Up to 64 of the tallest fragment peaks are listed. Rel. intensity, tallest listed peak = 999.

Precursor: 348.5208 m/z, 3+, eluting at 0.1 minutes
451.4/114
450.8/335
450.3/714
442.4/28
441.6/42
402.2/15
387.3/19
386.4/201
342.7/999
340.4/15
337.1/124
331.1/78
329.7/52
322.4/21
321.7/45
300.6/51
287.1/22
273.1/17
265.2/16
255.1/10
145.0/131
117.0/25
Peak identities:
mz,ion
321.7,y5++
386.4,y6++ +E
450.3,y7++ +Q
300.6,y7+++
329.7,y8+++ +S
145.0,b2 +GS
402.2,b4 +QE
117.0,a2
342.7,precursor-H2O+++
Possible identities:
  GSQELPREK (prob. 0.99)
Modified residues: none; Formula: C43H74N14O16; Calculated monoisotopic mass: 1042.5407 Da; Precursor error: -0.1 ppm; Measured neutral mass: 1042.541 Da; Specificity: one end was not made by the enzyme

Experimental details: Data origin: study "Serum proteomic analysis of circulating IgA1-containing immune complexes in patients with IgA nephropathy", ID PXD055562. Source organism: Homo sapiens. Recorded for this sample: material: blood serum; extract: polymeric IgA1 fraction. Proteins were subjected to digestion with trypsin. Spectra from LTQ Orbitrap Velos. Fragment masses are of low resolution, good to about 0.5 m/z.